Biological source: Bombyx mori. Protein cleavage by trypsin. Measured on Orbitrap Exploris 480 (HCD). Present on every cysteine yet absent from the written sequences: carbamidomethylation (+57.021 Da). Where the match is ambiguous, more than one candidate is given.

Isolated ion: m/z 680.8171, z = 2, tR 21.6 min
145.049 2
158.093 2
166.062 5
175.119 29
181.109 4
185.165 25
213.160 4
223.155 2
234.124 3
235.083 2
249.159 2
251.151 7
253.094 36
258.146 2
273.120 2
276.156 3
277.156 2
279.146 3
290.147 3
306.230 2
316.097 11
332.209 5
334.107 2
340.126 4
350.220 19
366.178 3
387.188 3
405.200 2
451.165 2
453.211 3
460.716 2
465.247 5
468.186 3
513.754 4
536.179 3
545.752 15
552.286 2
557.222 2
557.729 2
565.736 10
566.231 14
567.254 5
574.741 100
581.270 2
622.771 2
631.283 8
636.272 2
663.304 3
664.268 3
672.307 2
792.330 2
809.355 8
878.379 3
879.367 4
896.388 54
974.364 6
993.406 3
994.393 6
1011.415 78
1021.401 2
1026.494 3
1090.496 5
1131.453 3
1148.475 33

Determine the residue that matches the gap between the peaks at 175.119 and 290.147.
The observed gap, 115.028, agrees with the residue mass of aspartate (D), 115.027.

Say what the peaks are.
175.119 is y1 +R, 290.147 is y2 +D, 453.211 is y3 +Y, 567.254 is y4 +N, 809.355 is y6 +QN, 896.388 is y7 +S, 1011.415 is y8 +D, 1148.475 is y9 +H, 574.741 is y9++, 631.283 is y10++ +I, 213.160 is b2 +VI, 350.220 is b3 +H, 465.247 is b4 +D, 158.093 is y1-NH3, 273.120 is y2-NH3, 664.268 is y5-NH3, 792.330 is y6-NH3, 878.379 is y7-H2O, 879.367 is y7-NH3, 993.406 is y8-H2O, 994.393 is y8-NH3, 1131.453 is y9-NH3, 565.736 is y9-H2O++, 566.231 is y9-NH3++, 622.771 is y10-NH3++, 332.209 is b3-H2O, 185.165 is a2, 672.307 is p-NH3++, 223.155 is internal IH-CO, 251.151 is internal IH, 253.094 is internal HD, 340.126 is internal HDS, 366.178 is internal IHD, 468.186 is internal HDSQ

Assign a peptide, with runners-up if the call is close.
VIHDSQNNYDR
Confidence: 99%

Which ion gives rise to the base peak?
Peak m/z 574.741 -> y9++: the last 9 residues (HDSQNNYDR), charge 2+.